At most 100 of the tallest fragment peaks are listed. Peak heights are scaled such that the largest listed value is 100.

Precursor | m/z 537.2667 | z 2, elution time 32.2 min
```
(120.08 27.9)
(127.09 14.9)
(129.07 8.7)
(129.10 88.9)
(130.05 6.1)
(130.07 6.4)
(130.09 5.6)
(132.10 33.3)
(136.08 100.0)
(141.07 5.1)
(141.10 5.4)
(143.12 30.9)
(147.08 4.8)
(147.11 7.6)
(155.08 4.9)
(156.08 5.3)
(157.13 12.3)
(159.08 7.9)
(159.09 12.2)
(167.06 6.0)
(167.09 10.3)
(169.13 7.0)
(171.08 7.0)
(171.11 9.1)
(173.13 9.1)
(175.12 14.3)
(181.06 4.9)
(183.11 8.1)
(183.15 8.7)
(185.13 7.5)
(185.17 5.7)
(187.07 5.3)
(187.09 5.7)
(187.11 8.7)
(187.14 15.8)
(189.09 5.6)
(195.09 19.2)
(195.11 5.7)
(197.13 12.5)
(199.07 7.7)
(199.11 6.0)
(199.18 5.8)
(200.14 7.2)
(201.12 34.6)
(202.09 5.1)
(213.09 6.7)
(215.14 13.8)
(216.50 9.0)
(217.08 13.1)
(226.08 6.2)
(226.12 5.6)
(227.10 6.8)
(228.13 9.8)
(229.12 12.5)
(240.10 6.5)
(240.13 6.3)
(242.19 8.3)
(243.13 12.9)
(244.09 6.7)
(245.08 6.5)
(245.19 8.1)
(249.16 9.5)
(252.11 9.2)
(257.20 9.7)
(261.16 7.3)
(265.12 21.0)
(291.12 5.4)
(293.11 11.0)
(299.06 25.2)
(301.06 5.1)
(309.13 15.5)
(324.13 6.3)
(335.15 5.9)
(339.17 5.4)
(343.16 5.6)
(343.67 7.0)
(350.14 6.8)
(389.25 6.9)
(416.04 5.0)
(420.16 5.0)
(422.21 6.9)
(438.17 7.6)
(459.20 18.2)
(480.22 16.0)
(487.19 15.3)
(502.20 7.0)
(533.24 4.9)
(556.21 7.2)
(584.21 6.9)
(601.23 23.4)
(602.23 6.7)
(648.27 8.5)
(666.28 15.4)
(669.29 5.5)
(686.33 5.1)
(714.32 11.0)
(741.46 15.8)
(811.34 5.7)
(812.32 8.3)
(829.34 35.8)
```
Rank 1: YEGHNIDIL
Chance of being right: 99%
PTMs: none; Chemical formula: C48H72N12O16; Calculated monoisotopic mass: 1072.5189 Da; Precursor mass error: -0.1 ppm; Intensity explained: 31%; Cleavages seen: 7 of 8; Precursor neutral mass: 1072.519 Da
Fragment assignments: 136.08 imm(Y) | 829.34 b7 | 132.10 y1 | 601.23 b5 | 265.12 a2 | 459.20 a4 | 480.22 internal HNID | 309.13 internal GHN | 487.19 b4 | 293.11 b2 | 714.32 b6 | 812.32 b7-NH3 | 245.19 y2 | 438.17 internal EGHN | 422.21 internal GHNI | 584.21 b5-NH3 | 350.14 b3 | 324.13 internal EGH | 811.34 b7-H2O | 343.16 internal NID | 686.33 a6

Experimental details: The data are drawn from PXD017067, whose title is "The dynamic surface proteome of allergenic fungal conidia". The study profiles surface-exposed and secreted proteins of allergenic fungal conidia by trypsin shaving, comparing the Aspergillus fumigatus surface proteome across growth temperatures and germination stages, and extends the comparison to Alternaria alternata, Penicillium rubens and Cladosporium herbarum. Sample conditions: organism: Alternaria alternata; material: resting conidia. The digesting enzyme was trypsin. Tandem mass spectra were obtained on Q Exactive.